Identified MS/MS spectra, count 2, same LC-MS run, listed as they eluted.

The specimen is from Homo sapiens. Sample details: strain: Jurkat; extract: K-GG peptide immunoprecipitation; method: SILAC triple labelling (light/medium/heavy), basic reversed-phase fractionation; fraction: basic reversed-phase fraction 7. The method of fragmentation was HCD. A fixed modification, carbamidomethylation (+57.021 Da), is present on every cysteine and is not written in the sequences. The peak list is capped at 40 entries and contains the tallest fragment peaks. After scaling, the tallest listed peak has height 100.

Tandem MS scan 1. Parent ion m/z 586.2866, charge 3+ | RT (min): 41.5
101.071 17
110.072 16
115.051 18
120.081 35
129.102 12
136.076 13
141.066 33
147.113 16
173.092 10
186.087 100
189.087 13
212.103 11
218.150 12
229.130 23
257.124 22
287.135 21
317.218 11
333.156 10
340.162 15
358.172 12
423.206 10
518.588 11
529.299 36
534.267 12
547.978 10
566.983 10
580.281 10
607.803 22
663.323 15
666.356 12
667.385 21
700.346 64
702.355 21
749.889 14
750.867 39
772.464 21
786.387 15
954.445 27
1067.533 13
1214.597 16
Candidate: GGAATGQFLCQHPDVAK (0.99)
Formula: C75H117N23O24S; Species: Homo sapiens; Residues whose order the peaks leave open: G6-Q7, C10-Q11, P13-D14
Labelled peaks: y1 at 147.113 | y2 at 218.150 | y3 at 317.218 | y5 at 529.299 | y6 at 666.356 | y8 at 954.445 | y9 at 1067.533 | y9^2 at 534.267 | y10 at 1214.597 | y10^2 at 607.803 | y12^2 at 700.346 | y13^2 at 750.867 | y14^2 at 786.387 | b2 at 115.051 | b3 at 186.087 | b4 at 257.124 | b5 at 358.172 | y1-18 at 129.102 | y11-17^2 at 663.323 | b5-18 at 340.162 | a4 at 229.130 | precursor-18^3 at 580.281 | internal AT at 173.092 | internal TGQ at 287.135 | internal GQF at 333.156 | Imm-Q at 101.071 | Imm-H at 110.072 | Imm-F at 120.081

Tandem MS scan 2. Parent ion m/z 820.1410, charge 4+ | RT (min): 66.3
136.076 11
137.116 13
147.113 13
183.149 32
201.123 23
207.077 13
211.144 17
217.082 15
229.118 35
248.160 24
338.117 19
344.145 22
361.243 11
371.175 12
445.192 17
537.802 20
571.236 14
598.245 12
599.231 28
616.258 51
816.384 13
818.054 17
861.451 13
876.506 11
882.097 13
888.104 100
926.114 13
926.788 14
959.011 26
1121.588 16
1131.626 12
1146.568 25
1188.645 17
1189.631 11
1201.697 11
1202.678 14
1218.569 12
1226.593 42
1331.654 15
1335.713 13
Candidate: LDDTGNPICSCQPVHTFFGGPTCKLLTKN (0.90)
Formula: C141H221N39O45S3; Species: Homo sapiens; Residues whose order the peaks leave open: L1-D2, P7-I8, S10-Q12, P13-F17, P21-T22, C23-N29
Labelled peaks: y7 at 876.506 | y9^2 at 537.802 | y10 at 1131.626 | y11 at 1188.645 | y12 at 1335.713 | y17^2 at 959.011 | y20^2 at 1146.568 | y21^2 at 1226.593 | y21^3 at 818.054 | y23^2 at 1331.654 | y23^3 at 888.104 | y24^3 at 926.114 | b2 at 229.118 | b3 at 344.145 | b4 at 445.192 | b6 at 616.258 | b6-18 at 598.245 | b6-17 at 599.231 | a2 at 201.123 | internal PI-28 at 183.149 | internal PI at 211.144 | internal DT at 217.082 | internal PIC at 371.175